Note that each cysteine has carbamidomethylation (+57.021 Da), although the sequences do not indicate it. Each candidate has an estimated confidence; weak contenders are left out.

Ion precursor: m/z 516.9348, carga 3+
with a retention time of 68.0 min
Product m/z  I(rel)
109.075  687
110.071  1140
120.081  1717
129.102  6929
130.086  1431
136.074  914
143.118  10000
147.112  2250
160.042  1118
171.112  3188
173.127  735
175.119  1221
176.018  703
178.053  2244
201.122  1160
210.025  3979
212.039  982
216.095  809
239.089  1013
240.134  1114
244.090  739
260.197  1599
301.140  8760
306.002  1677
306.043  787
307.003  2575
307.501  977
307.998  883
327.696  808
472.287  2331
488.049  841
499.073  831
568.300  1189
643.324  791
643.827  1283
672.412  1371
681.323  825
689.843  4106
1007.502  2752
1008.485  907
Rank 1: AVNEKSCNCLLLK [90%]
Molecular formula: C64H113N19O21S2
Theoretical neutral mass: 1547.7800 Da
Precursor error: +1.7 ppm
Intensity explained: 43%
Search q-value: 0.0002
Protein match: Alpha-enolase (ENO1, P06733)
Position in protein: 331-343
Organism: Homo sapiens
Measured neutral mass: 1547.783 Da
Stretches of unproven order: A1-V2, N3-E4, S6-L11
What each peak is:
* 129.102 = y1-H2O
* 130.086 = y1-NH3
* 143.118 = a2
* 147.112 = y1
* 171.112 = b2
* 260.197 = y2
* 568.300 = y9++
* 681.323 = y11-NH3++
* 689.843 = y11++
* 1007.502 = y8

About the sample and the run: Species in the dataset: Homo sapiens and Mus musculus. The peptides result from digestion with trypsin. These spectra were measured on Q Exactive.